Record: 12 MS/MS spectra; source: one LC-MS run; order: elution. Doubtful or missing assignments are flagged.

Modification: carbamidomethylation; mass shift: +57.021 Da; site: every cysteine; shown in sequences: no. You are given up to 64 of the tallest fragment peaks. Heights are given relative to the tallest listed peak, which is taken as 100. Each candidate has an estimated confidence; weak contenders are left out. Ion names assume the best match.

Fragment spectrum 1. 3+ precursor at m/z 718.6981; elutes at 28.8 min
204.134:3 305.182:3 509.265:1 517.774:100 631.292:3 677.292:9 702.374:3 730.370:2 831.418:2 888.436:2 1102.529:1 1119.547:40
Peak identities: y2 (204.134), y3 (305.182), y17++ (831.418)
Match: QYAQTEQAVRIDGAGGTTTGK with an M+2 precursor - low

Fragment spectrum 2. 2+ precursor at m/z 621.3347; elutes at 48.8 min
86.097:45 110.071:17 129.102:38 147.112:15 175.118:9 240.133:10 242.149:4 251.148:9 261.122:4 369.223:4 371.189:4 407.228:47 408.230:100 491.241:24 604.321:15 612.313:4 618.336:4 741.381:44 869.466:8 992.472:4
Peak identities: y1 (175.118), y4 (491.241), y5 (604.321), y6 (741.381), y7 (869.466), b3 (242.149), b4 (371.189), b6-H2O (618.336), int. HI (251.148), L/I immonium (86.097), H immonium (110.071)
Match: AGIEKHIQGMR with an M+2 precursor - high
Modifications: none
Theoretical neutral mass: 1238.6554 Da
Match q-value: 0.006
Protein match: Bifunctional protein PutA (putA, Q88D80)
Order taken from the database: A1-I3, Q8-M10

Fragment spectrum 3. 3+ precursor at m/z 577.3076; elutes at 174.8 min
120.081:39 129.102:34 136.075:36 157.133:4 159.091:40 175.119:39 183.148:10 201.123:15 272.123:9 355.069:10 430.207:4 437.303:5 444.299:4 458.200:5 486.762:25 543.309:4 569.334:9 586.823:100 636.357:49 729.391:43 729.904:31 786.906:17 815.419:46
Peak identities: y1 (175.119), y3 (444.299), y9++ (486.762), y10++ (543.309), y11++ (586.823), y12++ (636.357), y13++ (729.391), y14++ (786.906), y15++ (815.419), b3 (272.123), b4 (458.200), a2 (129.102), a4 (430.207), int. SL (201.123), W immonium (159.091)
Match: VGDWVSLAGVEGDIRR with an M+1 precursor - high
Modifications: none
Theoretical neutral mass: 1727.8955 Da
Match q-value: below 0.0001
Protein match: Membrane protein (PP_0707, Q88PZ1)
Order taken from the database: A8-D13, I14-R15

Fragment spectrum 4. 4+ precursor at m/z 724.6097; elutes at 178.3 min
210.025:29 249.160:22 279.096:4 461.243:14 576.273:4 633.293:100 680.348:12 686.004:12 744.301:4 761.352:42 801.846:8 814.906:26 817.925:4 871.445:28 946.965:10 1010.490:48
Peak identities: y4 (461.243), y5 (576.273), y6 (633.293), y7 (761.352), b15++ (814.906), b16++ (871.445), b18++ (1010.490), int. YD (279.096)
Match: KEQPFAYIDTHAGLGLYDLQGDQASR with an M+2 precursor - medium or KEQPFAYLDTHAGIGLYDLQGDQASR with an M+2 precursor - very low
Mass alone cannot separate the I and L versions.

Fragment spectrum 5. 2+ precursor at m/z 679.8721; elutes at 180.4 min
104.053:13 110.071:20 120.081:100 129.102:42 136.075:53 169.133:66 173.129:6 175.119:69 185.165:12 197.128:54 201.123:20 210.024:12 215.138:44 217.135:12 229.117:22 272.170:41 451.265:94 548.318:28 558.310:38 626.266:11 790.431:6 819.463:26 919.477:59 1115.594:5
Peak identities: y1 (175.119), y3 (451.265), y4 (548.318), y6 (790.431), y7 (919.477), y9 (1115.594), y9++ (558.310), a2 (215.138), int. PV-CO (169.133), int. PV (197.128), int. VE-CO (201.123), int. VE (229.117), Y immonium (136.075)
Match: ELPVEELPLYR with an M+1 precursor - high
Modifications: none
Theoretical neutral mass: 1356.7289 Da
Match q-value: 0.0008
Protein match: Transcriptional regulator, LysR family (PP_5348, Q88C35)
Order taken from the database: E1-L2, P3-V4, E6-L7, L9-Y10

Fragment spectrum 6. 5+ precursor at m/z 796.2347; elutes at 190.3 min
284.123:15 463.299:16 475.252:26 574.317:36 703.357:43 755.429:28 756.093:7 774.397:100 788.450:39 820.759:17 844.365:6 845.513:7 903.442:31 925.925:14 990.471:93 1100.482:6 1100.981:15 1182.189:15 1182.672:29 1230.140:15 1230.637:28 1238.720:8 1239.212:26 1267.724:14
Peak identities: y4 (475.252), y5 (574.317), y6 (703.357), y7 (774.397), y8 (903.442), y9 (990.471), b4 (463.299), b21+++ (755.429), b22++ (1182.189), b22+++ (788.450), b23++ (1238.720), int. GPE (284.123), b23++ isotope (1239.212)
Match: LVLHPVAEPLISHEKPATLAFVIGPEGGLSEAEVEQAK with an M+1 precursor - fairly high
Modifications: none
Theoretical neutral mass: 3975.1357 Da
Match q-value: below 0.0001
Protein match: Ribosomal RNA small subunit methyltransferase E (rsmE, Q88D43)
Order taken from the database: L1-H4, P5-F21, G24-L29, E35-K38

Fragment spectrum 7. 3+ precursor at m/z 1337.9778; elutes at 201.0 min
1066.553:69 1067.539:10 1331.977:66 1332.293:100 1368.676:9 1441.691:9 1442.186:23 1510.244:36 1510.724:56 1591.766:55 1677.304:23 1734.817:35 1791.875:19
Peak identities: y17 (1791.875), y20++ (1066.553), y26++ (1442.186), y27++ (1510.724), y30++ (1677.304), y31++ (1734.817), prec-H2O+++ (1331.977), prec-NH3+++ (1332.293)
Match: GSNTALDAVYHFN[Deamidated]NPYDAIRPYVSAGFSHQSLGQTGR - very low or GSNTALDAVYHFNN[Deamidated]PYDAIRPYVSAGFSHQSLGQTGR - very low or GSNTALDAVYHFNNPYDAIRPYVSAGFSHQSLGQTGR with an M+1 precursor - very low

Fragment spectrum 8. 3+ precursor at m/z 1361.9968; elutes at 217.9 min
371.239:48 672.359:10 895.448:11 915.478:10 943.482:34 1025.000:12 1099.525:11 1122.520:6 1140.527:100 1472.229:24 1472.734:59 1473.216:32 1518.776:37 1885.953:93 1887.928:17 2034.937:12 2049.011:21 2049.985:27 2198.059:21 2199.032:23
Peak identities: y3 (371.239), y6 (672.359), y9 (915.478), y14 (1518.776), y18 (1885.953), y18++ (943.482), y19 (2049.011), y19++ (1025.000), y28++ (1472.229), b9 (1140.527), b18 (2034.937), b19 (2198.059), b19++ (1099.525), b9-H2O (1122.520), y28++ isotope (1472.734)
Match: ELRYEGQYTPPSEQGSLVYPGNVGVFNWGSVSVDPVR with an M+1 precursor - low

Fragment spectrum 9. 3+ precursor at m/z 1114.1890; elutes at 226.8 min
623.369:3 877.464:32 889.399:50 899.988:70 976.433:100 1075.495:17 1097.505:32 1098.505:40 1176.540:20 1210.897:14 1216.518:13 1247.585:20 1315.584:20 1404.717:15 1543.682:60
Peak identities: y9 (889.399), y10 (976.433), y11 (1075.495), y12 (1176.540), y13 (1247.585)
Match: EAMPLLVASCSASSM[Oxidation]WVANAATVSPSADTADGR with an M+1 precursor - very low or EAM[Oxidation]PLLVASCSASSMWVANAATVSPSADTADGR with an M+1 precursor - very low
These differ only in where the modification sits.

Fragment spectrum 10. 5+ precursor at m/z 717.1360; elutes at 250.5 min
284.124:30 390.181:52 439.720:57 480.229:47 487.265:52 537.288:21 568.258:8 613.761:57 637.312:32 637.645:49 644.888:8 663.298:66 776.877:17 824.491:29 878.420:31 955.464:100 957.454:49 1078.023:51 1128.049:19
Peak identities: y4 (537.288), y16++ (957.454), y19++ (1078.023), b4 (480.229), b7++ (390.181), b8 (878.420), b8++ (439.720), b11++ (613.761), b12++ (663.298), b15++ (776.877)
Match: RDAHPMAVMCGVVGALSAFYHDSLDINNPQHR with an M+3 precursor - very low or RDAHPMAVMCGVVGALSAFYHDSLDINN[Deamidated]PQHR with an M+2 precursor - very low or RDAHPMAVMCGVVGALSAFYHDSLDIN[Deamidated]NPQHR with an M+2 precursor - very low
The 1 Da shift has two readings: isotope or deamidation.
Protein match: Citrate synthase (gltA, Q88FA4)

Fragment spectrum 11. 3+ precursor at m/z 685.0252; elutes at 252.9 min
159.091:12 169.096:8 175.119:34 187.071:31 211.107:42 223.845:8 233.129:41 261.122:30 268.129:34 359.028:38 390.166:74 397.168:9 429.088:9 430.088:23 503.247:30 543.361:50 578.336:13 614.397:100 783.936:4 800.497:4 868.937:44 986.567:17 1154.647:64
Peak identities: y1 (175.119), y5 (543.361), y6 (614.397), y8 (800.497), y10 (986.567), y12 (1154.647), b2 (211.107), b3 (268.129), b4 (397.168), int. PA (169.096), int. GE (187.071), int. PY-CO (233.129), int. PY (261.122), int. EPY (390.166), int. PYEL (503.247)
Match: LN[Ammonia-loss]GEPYELPAGESVAALLAR - low

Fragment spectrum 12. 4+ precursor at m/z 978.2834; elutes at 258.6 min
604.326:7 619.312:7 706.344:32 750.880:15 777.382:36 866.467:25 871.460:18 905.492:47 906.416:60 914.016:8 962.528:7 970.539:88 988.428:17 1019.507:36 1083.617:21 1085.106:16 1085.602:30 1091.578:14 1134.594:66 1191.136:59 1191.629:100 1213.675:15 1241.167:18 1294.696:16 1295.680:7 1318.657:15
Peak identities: y17++ (914.016), y18++ (970.539), y20++ (1085.106), y23++ (1294.696), b8 (866.467), b11++ (604.326), y17-NH3++ (905.492), b9-NH3 (962.528), y20++ isotope (1085.602)
Match: RGEVPEVVLNNLYQQTQLQSVFGINVVALVDGRPR with an M+2 precursor - low

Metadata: Organism(s): Pseudomonas putida KT2440. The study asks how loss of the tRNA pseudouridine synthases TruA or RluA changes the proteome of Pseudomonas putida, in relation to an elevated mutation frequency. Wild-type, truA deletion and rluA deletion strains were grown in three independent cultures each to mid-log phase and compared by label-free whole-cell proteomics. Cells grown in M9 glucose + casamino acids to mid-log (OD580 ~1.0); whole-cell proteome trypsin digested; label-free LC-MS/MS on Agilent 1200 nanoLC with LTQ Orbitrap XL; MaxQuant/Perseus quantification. Sample details: strain: PaW85 (KT2440 isogenic); material: whole cells; genotype: truA deletion; medium: M9 glucose + casamino acids; time: mid-log phase. Protease for the digest: trypsin. Acquisition was done on LTQ Orbitrap XL.